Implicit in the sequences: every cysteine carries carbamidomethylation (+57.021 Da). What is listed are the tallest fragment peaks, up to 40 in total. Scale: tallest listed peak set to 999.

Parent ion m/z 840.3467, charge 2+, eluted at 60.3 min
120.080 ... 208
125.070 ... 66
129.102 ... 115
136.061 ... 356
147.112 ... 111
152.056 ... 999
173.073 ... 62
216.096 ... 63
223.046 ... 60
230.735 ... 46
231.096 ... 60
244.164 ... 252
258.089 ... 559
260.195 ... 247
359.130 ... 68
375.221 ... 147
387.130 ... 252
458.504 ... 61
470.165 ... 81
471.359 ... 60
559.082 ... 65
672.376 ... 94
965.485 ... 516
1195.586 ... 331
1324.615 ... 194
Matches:
- S[Phospho]MGETESGDAFLDLK 90%
PTMs: phosphorylation on S1
Formula: C67H107N16O30PS
Precursor error: -0.5 ppm
Explained intensity: 54%
Bond coverage: 6 of 14
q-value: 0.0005
Organism: Homo sapiens
Annotated peaks:
| m/z | ion |
|---|---|
| 258.089 | b(3)-H3PO4 |
| 965.485 | y(9) |
| 1195.586 | y(11) |
| 387.130 | b(4)-H3PO4 |
| 260.195 | y(2) |
| 120.080 | Imm-F |
| 1324.615 | y(12) |
| 375.221 | y(3) |
| 129.102 | y(1)-H2O |
| 147.112 | y(1) |
| 231.096 | int(ET) |

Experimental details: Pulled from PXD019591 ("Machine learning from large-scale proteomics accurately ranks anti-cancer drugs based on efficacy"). Sample organism: Homo sapiens. Sample conditions: material: cancer cell line. Proteolysis was carried out with trypsin. Tandem mass spectra were obtained on Q Exactive Plus.